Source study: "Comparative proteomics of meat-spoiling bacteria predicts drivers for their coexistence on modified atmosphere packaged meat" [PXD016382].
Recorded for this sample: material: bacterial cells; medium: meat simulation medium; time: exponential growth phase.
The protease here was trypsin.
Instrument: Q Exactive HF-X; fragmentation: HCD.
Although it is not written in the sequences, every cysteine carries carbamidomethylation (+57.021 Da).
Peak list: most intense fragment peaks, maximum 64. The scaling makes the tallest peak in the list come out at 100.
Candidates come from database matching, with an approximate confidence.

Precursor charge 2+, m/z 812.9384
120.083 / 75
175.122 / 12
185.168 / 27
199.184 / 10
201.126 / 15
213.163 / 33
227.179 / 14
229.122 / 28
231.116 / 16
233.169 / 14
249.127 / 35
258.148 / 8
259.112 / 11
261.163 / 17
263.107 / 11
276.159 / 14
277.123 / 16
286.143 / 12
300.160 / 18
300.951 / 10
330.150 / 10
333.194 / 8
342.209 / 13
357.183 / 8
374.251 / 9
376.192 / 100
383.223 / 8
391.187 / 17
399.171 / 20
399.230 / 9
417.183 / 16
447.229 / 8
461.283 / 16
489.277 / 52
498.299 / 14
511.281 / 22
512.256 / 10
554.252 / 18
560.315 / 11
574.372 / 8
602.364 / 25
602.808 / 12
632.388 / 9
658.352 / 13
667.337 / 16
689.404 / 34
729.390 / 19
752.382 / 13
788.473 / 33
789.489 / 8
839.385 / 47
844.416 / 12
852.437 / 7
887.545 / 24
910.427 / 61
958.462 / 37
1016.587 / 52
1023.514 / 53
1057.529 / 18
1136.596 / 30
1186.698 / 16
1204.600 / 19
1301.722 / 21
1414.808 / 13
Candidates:
1) IDFLLIAGDIYDEK (0.99)
Modified residues: none
Elemental formula: C76H117N15O24
Precursor error: +13.9 ppm
Intensity explained: 50%
Bond coverage: 10 of 13
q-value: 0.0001
Residues whose order the peaks leave open: I1-D2, G8-D9, E13-K14
Marked peaks:
y(2)	276.16
y(3)	391.19
y(4)	554.25
y(5)	667.34
y(7)	839.39
y(8)	910.43
y(9)	1023.51
y(9)^2+	512.26
y(10)	1136.60
b(2)	229.12
b(3)	376.19
b(4)	489.28
b(5)	602.36
y(2)-H2O	258.15
a(2)	201.13
a(4)	461.28
a(5)	574.37
LL-CO internal	199.18
LL internal	227.18
FL-CO internal	233.17
FL internal	261.16
DF internal	263.11
GDI internal	286.14
IAGD internal	357.18
FLL internal	374.25
immonium F	120.08